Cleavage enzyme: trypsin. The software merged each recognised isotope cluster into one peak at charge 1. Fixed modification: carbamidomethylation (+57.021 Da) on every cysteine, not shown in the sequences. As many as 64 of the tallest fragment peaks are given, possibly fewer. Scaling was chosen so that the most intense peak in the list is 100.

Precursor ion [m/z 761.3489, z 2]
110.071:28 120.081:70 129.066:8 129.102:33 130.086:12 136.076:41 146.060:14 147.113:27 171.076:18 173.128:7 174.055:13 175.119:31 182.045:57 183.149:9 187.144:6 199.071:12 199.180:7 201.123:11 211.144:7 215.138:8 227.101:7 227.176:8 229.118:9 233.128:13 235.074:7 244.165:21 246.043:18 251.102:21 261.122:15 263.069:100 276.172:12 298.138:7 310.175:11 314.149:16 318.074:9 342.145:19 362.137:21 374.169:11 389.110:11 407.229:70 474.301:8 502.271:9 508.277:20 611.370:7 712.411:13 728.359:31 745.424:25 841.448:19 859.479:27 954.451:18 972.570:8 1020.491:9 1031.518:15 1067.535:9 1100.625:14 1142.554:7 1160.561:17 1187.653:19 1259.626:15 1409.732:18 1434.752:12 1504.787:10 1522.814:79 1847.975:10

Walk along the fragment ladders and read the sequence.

The precursor at m/z 761.3489, charge 2+, has a neutral mass of 1520.683 Da.

Reading the y ions from the C-terminus, with water plus a proton (19.018) as the start:
y1 147.113: +128.095 = K
y2 310.175: +163.062 = Y
y3 407.229: +97.054 = P
y4 508.277: +101.048 = T
y6 728.359: +220.082 = perhaps G + Y (order unknown)
y7 841.448: +113.089 = L/I
y8 1031.518: +190.070 = W(+3.99)
y9 1160.561: +129.043 = E
y10 1259.626: +99.065 = V
From the final y ion to the full peptide (MH+): 262.06 = perhaps D + M(+15.99), or M + M (order unknown)

Stepping through the b ions from the N-terminus, beginning from a proton (1.007):
b2 263.069: +262.062 = perhaps D + M(+15.99), or M + M (order unknown)
b3 362.137: +99.068 = V

These steps get as far as {262.062}VEW[Trp->Kynurenin]L{220.082}TPYK, leaving the gaps open. L = Leu or Ile.

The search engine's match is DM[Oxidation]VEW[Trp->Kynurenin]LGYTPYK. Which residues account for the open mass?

262.062: DM[Oxidation], 262.062 by calculation
220.082: GY, 220.085 by calculation
Total: 1520.686 Da calculated, 1520.683 Da from the precursor.

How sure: strong, 90%
What each peak is: 129.102 (y1-H2O); 130.086 (y1-NH3); 136.076 (immonium Y); 147.113 (y1); 199.071 (b2-CH4SO); 235.074 (a2); 263.069 (b2); 298.138 (b3-CH4SO); 310.175 (y2); 362.137 (b3); 407.229 (y3); 508.277 (y4); 728.359 (y6); 841.448 (y7); 1031.518 (y8); 1142.554 (y9-H2O); 1160.561 (y9); 1259.626 (y10)